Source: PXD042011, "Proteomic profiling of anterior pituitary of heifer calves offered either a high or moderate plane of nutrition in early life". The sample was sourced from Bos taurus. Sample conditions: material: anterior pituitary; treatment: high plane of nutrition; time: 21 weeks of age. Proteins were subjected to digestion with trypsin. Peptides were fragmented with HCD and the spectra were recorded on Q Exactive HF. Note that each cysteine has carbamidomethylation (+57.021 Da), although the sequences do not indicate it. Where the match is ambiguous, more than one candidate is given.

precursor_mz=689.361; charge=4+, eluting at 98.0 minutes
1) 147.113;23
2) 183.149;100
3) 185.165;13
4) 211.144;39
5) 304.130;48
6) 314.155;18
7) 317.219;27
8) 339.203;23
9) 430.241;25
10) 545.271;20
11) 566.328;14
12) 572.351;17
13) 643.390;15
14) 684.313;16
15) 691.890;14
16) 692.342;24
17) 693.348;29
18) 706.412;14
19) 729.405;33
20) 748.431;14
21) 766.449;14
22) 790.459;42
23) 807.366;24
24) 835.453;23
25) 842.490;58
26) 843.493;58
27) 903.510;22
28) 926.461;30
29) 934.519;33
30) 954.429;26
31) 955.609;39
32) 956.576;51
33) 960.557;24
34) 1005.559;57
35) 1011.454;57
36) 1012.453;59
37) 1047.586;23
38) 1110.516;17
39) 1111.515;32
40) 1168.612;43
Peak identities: 147.113 = y1, 183.149 = a2, 211.144 = b2, 317.219 = y3, 339.203 = b3, 566.328 = b5, 706.412 = y6, 748.431 = b7-H2O, 766.449 = b7, 835.453 = y7, 903.510 = b8, 926.461 = y17++, 934.519 = y8, 1005.559 = y9, 1168.612 = y10
First choice: PLQNLSLHPGSSAFHYAVELFEGLK (secure)
Explained intensity: 38%